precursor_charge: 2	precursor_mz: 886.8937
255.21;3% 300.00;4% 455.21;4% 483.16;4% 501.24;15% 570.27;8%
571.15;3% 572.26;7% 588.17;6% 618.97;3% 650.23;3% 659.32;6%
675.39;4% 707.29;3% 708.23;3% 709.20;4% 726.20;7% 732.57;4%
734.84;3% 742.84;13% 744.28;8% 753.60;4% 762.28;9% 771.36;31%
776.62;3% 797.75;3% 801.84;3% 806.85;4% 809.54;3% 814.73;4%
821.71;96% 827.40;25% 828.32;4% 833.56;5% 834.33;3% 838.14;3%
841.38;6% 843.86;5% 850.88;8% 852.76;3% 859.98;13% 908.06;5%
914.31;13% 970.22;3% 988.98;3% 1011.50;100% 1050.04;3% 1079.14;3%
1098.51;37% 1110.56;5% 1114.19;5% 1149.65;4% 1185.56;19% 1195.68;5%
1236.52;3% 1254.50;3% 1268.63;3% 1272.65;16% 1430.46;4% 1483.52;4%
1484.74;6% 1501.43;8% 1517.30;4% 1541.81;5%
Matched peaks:
ion	m/z
y6	572.26
y7	659.32
y9	827.40
y10	914.31
y11	1011.50
y12	1098.51
y13	1185.56
y14	1272.65
y16	1484.74
y16^2	742.84
y17	1541.81
y17^2	771.36
y18^2	806.85
b6	588.17
b8	762.28
b16	1430.46
b17	1501.43
y2-NH3	255.21
b5-H2O	483.16
b6-H2O	570.27
b8-H2O	744.28
b9-H2O	841.38
b17-H2O	1483.52
y5 or b5	501.24
y9 iso1	828.32
Sequences that fit:
- C[Carbamidomethyl]AGPDSSSPSPASASAAPR (0.99)
Modified residues: carbamidomethylation on C1
Theoretical neutral mass: 1771.7795 Da
Error: -3.8 ppm
Bond coverage: 13 of 18
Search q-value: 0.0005
Protein's organism: Mus musculus
Precursor neutral mass: 1771.773 Da
Residues whose order the peaks leave open: P4-D5, P11-A12, A14-A16, P18-R19

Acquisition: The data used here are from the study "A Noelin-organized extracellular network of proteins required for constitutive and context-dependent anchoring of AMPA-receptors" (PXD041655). The study covers Mus musculus and Rattus norvegicus. Sample conditions: method: Orbitrap Elite, nanoLC-MS/MS, CID top-10, positive; genotype: wild type; treatment: affinity purification with anti-His-tag antibody. Peptides were generated by digestion with trypsin. The peptide ions were fragmented by CID. Fragment masses are of low resolution, good to about 0.5 m/z.